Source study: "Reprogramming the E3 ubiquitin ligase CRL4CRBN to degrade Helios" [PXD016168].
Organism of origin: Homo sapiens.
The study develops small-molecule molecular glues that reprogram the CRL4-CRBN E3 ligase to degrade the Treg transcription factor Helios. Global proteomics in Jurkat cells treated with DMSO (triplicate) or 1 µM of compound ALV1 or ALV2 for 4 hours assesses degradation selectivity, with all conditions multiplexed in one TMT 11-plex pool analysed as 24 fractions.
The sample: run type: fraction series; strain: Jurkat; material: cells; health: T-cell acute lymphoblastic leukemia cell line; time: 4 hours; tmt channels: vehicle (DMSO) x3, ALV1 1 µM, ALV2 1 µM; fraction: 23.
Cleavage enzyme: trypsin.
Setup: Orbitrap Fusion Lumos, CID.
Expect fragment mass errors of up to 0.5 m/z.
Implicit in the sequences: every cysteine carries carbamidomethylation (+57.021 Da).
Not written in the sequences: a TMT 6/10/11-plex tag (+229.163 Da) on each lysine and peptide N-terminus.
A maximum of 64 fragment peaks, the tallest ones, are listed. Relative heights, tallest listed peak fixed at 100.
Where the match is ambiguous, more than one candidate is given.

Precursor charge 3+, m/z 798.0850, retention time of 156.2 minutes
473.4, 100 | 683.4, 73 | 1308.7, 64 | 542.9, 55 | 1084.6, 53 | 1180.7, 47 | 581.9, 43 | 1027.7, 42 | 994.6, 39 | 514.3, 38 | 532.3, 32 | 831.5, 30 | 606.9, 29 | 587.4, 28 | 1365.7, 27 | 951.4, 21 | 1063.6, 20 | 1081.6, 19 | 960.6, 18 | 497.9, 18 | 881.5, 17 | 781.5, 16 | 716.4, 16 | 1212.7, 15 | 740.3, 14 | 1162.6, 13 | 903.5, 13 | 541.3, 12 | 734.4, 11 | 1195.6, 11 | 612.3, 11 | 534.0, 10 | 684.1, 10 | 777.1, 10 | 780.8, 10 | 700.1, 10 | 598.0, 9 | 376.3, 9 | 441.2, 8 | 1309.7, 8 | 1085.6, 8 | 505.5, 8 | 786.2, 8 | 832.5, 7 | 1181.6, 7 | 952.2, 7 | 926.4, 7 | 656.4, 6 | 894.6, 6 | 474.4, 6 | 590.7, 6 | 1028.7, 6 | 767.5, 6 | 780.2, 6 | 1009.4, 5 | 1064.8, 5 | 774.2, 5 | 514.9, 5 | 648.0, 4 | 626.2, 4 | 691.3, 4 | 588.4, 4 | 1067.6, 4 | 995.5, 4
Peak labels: 376.3 [y1+], 473.4 [y2+], 587.4 [y3+], 716.4 [y4+], 831.5 [y5+], 1027.7 [y7+], 514.3 [y7++], 1084.6 [y8+], 542.9 [y8++], 1212.7 [y9+], 606.9 [y9++], 656.4 [y10++], 700.1 [y11++], 734.4 [b4+], 881.5 [b5+], 441.2 [b5++], 994.6 [b6+], 497.9 [b6++], 1081.6 [b7+], 541.3 [b7++], 1180.7 [b8+], 1308.7 [b9+], 1365.7 [b10+], 683.4 [b10++], 781.5 [b12++], 903.5 [b14++], 960.6 [b15++], 1067.6 [y8-NH3+], 534.0 [y8-H2O++], 1195.6 [y9-NH3+], 598.0 [y9-H2O++], 1063.6 [b7-H2O+], 1162.6 [b8-H2O+], 581.9 [b8-H2O++], 894.6 [b14-H2O++], 474.4 [y2+ M+1], 588.4 [y3+ M+1], 832.5 [y5+ M+1], 995.5 [b6+ M+1], 1028.7 [y7+ M+1], 1085.6 [y8+ M+1], 1181.6 [b8+ M+1], 1309.7 [b9+ M+1]
Peptide call: LCACFLSVQGPVDENPK
How sure: 0.99
Other contenders: none found
Modified residues: only the fixed ones
Formula: C99[13C]8H172N24[15N]2O31S2
Calculated monoisotopic mass: 2391.2332 Da
Explained intensity: 84%
Bond coverage: 12 of 16
From protein: S phase cyclin A-associated protein in the endoplasmic reticulum (SCAPER, Q9BY12)
Residues: 1115-1131
Observed mass: 2391.233 Da